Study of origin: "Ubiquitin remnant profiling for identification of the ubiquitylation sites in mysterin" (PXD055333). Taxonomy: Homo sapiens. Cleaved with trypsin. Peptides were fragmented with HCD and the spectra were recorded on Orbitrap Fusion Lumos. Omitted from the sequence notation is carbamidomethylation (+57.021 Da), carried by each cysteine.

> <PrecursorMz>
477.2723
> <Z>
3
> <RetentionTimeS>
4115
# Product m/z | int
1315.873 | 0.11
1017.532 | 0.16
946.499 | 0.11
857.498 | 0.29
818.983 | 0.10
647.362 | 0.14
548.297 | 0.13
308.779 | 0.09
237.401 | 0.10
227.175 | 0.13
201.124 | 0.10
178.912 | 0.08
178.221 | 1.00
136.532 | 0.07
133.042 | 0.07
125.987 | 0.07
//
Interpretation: VSLICPLVK[GG]MR
Confidence: good
Chemical formula: C62H112N18O16S2 | Mass error: +0.4 ppm | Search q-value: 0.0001 | Species: Homo sapiens | Order taken from the database: V1-I4, P6-L7, K9-R11
Assigned peaks: 133.042 -> imm. C(cam), 548.297 -> y3, 647.362 -> y4, 857.498 -> y6, 1017.532 -> y7